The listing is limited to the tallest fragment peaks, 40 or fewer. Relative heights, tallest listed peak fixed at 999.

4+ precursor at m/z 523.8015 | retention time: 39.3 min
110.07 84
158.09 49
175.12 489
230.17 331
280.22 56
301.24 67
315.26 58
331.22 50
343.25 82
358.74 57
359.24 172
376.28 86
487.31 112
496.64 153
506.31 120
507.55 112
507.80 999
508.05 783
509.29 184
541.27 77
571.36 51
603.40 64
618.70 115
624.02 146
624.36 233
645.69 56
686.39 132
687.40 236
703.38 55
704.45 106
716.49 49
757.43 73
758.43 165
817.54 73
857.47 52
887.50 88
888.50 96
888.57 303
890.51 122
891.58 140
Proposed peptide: (tmt)-K(tmt)EWDLK(tmt)PM(ox)ADR (90%)
Mods: a TMT 6/10/11-plex tag on the N-terminus, a TMT 6/10/11-plex tag on K1, a TMT 6/10/11-plex tag on K6 and oxidation on M8
Molecular formula: C85[13C]12H157N20[15N]3O25S
Monoisotopic mass: 2091.1755 Da
Explained intensity: 48%
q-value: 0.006
Organism: Mus musculus
Stretches of unproven order: K1-E2, W3-D4, L5-K6, P7-D10
Interpreted peaks: 158.09 y1-NH3, 175.12 y1, 230.17 cleaved tag, 358.74 b2++, 496.64 b6+++, 507.80 prec-CH4SO++++, 508.05 prec-CH4SO++++ isotope, 509.29 b4++, 541.27 y5-CH4SO
Looks chimeric with: (tmt)-IVEDAIR/2 at m/z 522.82, with 359.24 y3, 571.36 b3, 686.39 b4, 757.43 b5

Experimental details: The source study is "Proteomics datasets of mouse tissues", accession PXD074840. The sample was sourced from Mus musculus. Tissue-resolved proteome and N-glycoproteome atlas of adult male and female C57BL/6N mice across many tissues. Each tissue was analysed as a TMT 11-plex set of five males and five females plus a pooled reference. Experimental condition: strain: C57BL/6N; sex: male and female mixed in TMT set. Protein digestion was performed with trypsin. Mass spectrometer Orbitrap Exploris 240, fragmentation HCD.